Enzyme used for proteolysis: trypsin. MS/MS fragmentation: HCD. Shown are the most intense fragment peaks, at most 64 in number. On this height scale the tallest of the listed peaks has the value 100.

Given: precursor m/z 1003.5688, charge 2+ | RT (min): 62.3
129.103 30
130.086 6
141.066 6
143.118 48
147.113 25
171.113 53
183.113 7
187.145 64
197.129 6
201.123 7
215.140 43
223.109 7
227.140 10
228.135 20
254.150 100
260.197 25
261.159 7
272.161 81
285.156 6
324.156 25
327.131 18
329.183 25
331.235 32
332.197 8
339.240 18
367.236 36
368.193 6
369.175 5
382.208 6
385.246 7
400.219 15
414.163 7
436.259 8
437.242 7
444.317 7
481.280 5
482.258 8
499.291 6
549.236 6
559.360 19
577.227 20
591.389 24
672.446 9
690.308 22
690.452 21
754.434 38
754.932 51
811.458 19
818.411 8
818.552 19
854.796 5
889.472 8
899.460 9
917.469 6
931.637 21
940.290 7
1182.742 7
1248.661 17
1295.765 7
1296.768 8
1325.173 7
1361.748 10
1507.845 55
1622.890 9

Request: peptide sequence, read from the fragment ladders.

In neutral form, the 2+ precursor at m/z 1003.5688 has a mass of 2005.123 Da.

For the y series, read from the C-terminus and start from water plus a proton (19.018):
y1 147.113: +128.095 = K
y2 260.197: +113.084 = L/I
y3 331.235: +71.038 = A
y4 444.317: +113.082 = L/I
y5 591.389: +147.072 = F
y6 690.452: +99.063 = V
y7 818.552: +128.100 = K
y8 931.637: +113.085 = L/I
y? 1295.765: +364.128 = unidentified residues
y? 1507.845: +212.080 = possibly D + P
The whole peptide (MH+) lies 498.29 above the last y ion, matching unidentified residues

b ladder as read from the N-terminus, with a proton (1.007) as the base:
b2 171.113: +170.106 = possibly A + V, or G + L/I
b3 272.161: +101.048 = T
b4 385.246: +113.085 = L/I
b5 499.291: +114.045 = N

Partial sequence: <170.106>TLN<212.080><364.128>LKVFLALK. L = Leu or Ile.

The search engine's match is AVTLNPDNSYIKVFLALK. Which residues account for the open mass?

170.106: AV, 170.106 by calculation
212.080: PD, 212.080 by calculation
364.128: NSY, 364.138 by calculation
Peptide mass: 2005.125 Da (calculated).

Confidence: 99%
Peak identities: 129.103 y1-H2O; 130.086 y1-NH3; 143.118 a2; 147.113 y1; 171.113 b2; 183.113 internal VT-H2O; 187.145 internal TL-CO; 197.129 internal TL-H2O; 201.123 internal VT; 215.140 internal TL; 228.135 internal LN; 254.150 b3-H2O; 260.197 y2; 261.159 internal FL; 272.161 b3; 327.131 internal NPD; 329.183 internal TLN; 331.235 y3; 332.197 internal FLA; 367.236 b4-H2O; 385.246 b4; 414.163 internal PDNS; 444.317 y4; 481.280 b5-H2O; 482.258 b5-NH3; 499.291 b5; 577.227 internal PDNSY; 591.389 y5; 690.308 internal PDNSYI; 690.452 y6; 754.434 y13 2+; 754.932 y13 2+ M+1; 811.458 y14 2+; 818.552 y7; 931.637 y8; 1295.765 y11; 1296.768 y11 M+1; 1507.845 y13